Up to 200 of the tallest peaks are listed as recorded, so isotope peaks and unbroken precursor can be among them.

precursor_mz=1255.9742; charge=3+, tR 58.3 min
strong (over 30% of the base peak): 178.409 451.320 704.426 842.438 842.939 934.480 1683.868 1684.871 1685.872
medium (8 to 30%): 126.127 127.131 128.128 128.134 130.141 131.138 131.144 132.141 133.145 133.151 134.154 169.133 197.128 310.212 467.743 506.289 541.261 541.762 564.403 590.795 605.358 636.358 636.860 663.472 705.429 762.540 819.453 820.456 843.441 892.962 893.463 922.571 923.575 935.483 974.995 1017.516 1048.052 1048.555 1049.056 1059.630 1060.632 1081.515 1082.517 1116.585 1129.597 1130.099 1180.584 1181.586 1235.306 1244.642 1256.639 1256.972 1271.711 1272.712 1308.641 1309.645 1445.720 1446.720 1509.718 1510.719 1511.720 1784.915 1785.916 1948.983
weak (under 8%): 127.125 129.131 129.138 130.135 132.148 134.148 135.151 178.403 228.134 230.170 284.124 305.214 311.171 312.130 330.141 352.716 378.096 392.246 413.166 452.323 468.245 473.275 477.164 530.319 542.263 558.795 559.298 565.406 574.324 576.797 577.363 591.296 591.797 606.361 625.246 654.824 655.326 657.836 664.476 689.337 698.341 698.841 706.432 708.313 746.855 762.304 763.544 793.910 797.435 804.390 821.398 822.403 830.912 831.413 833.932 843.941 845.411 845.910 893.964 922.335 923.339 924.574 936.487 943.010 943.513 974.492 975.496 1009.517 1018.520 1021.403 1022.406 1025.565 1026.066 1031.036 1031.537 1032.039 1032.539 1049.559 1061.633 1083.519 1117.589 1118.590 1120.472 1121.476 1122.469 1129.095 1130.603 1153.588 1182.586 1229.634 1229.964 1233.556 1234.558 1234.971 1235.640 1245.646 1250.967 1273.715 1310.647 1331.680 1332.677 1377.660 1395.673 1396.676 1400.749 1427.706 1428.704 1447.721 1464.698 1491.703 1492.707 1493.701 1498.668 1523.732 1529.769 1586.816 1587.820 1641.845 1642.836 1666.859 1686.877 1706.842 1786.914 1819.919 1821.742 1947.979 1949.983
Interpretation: [TMTpro]-SNVVDDM[Oxidation]VQSNPVLYTPGEEPDHC[Carbamidomethyl]VVIK[TMTpro], secure
PTMs: a TMTpro tag on the N-terminus, oxidation on M7, carbamidomethylation on C24 and a TMTpro tag on K28 | Elemental formula: C151[13C]14H263N37[15N]4O54S2 | Monoisotopic mass: 3764.8887 Da | Mass error: +3.2 ppm | Intensity explained: 74% | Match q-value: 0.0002 | Protein: Inositol-3-phosphate synthase 1 (ISYNA1, Q9NPH2) | Protein positions: 357-384 | Residues the ladder does not order: P12-V13, G18-E19, P21-D22
Peak labels: 451.320: y_1 | 564.403: y_2 | 663.472: y_3 | 762.540: y_4 | 922.571: y_5 | 1059.630: y_6 | 530.319: y_6 2+ | 1271.711: y_8 | 636.358: y_8 2+ | 1400.749: y_9 | 1586.816: y_11 | 793.910: y_11 2+ | 1683.868: y_12 | 842.438: y_12 2+ | 1784.915: y_13 | 892.962: y_13 2+ | 1947.979: y_14 | 974.492: y_14 2+ | 1031.036: y_15 2+ | 1129.095: y_17 2+ | 1229.634: y_19 2+ | 392.246: b_1 | 506.289: b_2 | 605.358: b_3 | 704.426: b_4 | 819.453: b_5 | 934.480: b_6 | 1081.515: b_7 | 1180.584: b_8 | 1308.641: b_9 | 1395.673: b_10 | 1509.718: b_11 | 833.932: y_12-NH3 2+ | 1017.516: b_7-CH4SO | 1116.585: b_8-CH4SO | 1244.642: b_9-CH4SO | 1331.680: b_10-CH4SO | 1377.660: b_10-H2O | 1445.720: b_11-CH4SO | 1491.703: b_11-H2O | 1641.845: b_13-CH4SO | 577.363: a_3 | 169.133: internal-PV-CO | 197.128: internal-PV | 228.134: internal-VQ | 284.124: internal-PGE | 310.212: internal-PVL | 311.171: internal-NPV | 312.130: internal-QSN-H2O | 330.141: internal-QSN | 378.096: internal-DDM[Oxidation] | 413.166: internal-PGEE | 473.275: internal-PVLY | 477.164: internal-VDDM[Oxidation] | 574.324: internal-PVLYT | 625.246: internal-PGEEPD | 708.313: internal-PDHC[Carbamidomethyl]VV | 305.214: intact tag | 126.127: tag reporter | 127.125: tag reporter | 127.131: tag reporter | 128.128: tag reporter | 128.134: tag reporter | 129.131: tag reporter | 129.138: tag reporter | 130.135: tag reporter | 130.141: tag reporter | 131.138: tag reporter | 131.144: tag reporter | 132.141: tag reporter | 132.148: tag reporter | 133.145: tag reporter | 133.151: tag reporter | 134.148: tag reporter | 134.154: tag reporter | 135.151: tag reporter | 452.323: y_1 isotope | 565.406: y_2 isotope | 606.361: b_3 isotope | 636.860: y_8 2+ isotope | 664.476: y_3 isotope | 705.429: b_4 isotope | 706.432: b_4 2nd isotope | 763.544: y_4 isotope | 820.456: b_5 isotope | 842.939: y_12 2+ isotope | 843.441: y_12 2+ 2nd isotope | 843.941: y_12 2+ 3rd isotope | 893.463: y_13 2+ isotope | 893.964: y_13 2+ 2nd isotope | 923.575: y_5 isotope | 924.574: y_5 2nd isotope | 935.483: b_6 isotope | 936.487: b_6 2nd isotope | 1018.520: b_7-CH4SO isotope | 1031.537: y_15 2+ isotope | 1032.039: y_15 2+ 2nd isotope | 1032.539: y_15 2+ 3rd isotope | 1060.632: y_6 isotope | 1061.633: y_6 2nd isotope | 1082.517: b_7 isotope | 1083.519: b_7 2nd isotope | 1117.589: b_8-CH4SO isotope | 1118.590: b_8-CH4SO 2nd isotope | 1129.597: y_17 2+ isotope | 1130.099: y_17 2+ 2nd isotope | 1130.603: y_17 2+ 3rd isotope | 1181.586: b_8 isotope | 1182.586: b_8 2nd isotope | 1245.646: b_9-CH4SO isotope | 1272.712: y_8 isotope | 1273.715: y_8 2nd isotope | 1309.645: b_9 isotope | 1310.647: b_9 2nd isotope | 1332.677: b_10-CH4SO isotope | 1396.676: b_10 isotope | 1446.720: b_11-CH4SO isotope | 1447.721: b_11-CH4SO 2nd isotope | 1492.707: b_11-H2O isotope | 1493.701: b_11-H2O 2nd isotope | 1510.719: b_11 isotope | 1511.720: b_11 2nd isotope | 1587.820: y_11 isotope | 1642.836: b_13-CH4SO isotope | 1684.871: y_12 isotope | 1685.872: y_12 2nd isotope | 1686.877: y_12 3rd isotope | 1785.916: y_13 isotope | 1786.914: y_13 2nd isotope | 1948.983: y_14 isotope | 1949.983: y_14 2nd isotope

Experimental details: The sample material stems from Homo sapiens. Recorded for this sample: strain: HCT116; material: cell lysate; extract: soluble fraction after 48-58 °C heat gradient; multiplexed treatments: water control, O-acetyl-ADP-ribose, ADP-ribose, nicotinamide, NAD, AMP (1 mM each). Digest: trypsin. The instrument was Orbitrap Fusion Lumos, and the fragmentation method was HCD.